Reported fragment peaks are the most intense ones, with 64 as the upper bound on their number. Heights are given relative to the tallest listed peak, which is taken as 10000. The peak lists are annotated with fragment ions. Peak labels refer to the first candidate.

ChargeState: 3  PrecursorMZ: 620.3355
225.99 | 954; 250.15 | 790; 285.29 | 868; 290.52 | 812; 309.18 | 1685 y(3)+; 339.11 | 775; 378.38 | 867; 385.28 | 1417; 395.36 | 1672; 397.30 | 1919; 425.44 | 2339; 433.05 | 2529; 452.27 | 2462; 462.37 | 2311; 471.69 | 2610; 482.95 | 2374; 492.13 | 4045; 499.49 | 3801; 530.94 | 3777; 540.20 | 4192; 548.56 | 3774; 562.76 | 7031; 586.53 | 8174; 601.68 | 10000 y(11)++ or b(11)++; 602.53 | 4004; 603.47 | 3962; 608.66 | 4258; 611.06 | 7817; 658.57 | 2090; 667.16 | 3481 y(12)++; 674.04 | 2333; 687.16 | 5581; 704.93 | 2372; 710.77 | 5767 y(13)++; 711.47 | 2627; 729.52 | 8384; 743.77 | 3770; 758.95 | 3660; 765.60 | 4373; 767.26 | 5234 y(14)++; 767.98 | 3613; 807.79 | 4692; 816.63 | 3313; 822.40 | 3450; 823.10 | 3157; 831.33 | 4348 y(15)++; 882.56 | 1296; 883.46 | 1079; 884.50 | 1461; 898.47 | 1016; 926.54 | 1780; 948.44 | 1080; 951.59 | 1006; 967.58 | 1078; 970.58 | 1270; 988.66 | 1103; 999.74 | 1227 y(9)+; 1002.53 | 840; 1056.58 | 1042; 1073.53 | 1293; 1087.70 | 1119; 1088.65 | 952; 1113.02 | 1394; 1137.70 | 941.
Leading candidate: TPQISMSDIDLNVK[Label:13C(6)15N(2)]GPK[Label:13C(6)15N(2)] - 99%
Bonds covered: 6 of 16
Source protein: AHNAK nucleoprotein (Ahnak, E9Q616)
Residues: 4294-4310
Organism: Mus musculus
Observed mass: 1857.985 Da
Residues the ladder does not order: T1-P2, M6-D8, I9-K14, G15-K17

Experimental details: The sample analysed here came from Mus musculus. Recorded for this sample: strain: C2; material: myotubes; treatment: electrical pulse stimulation 4 h; time: differentiation day 4; extract: streptavidin pull-down of biotinylated proteins; mixed conditions: BirA* control, BirA*-FLNc d18-21 with biotin, BirA*-FLNc d18-21 without biotin. Digestion of the proteins employed trypsin. The experiment used LTQ Orbitrap Elite as its mass spectrometer. Fragment masses are of low resolution, good to about 0.5 m/z.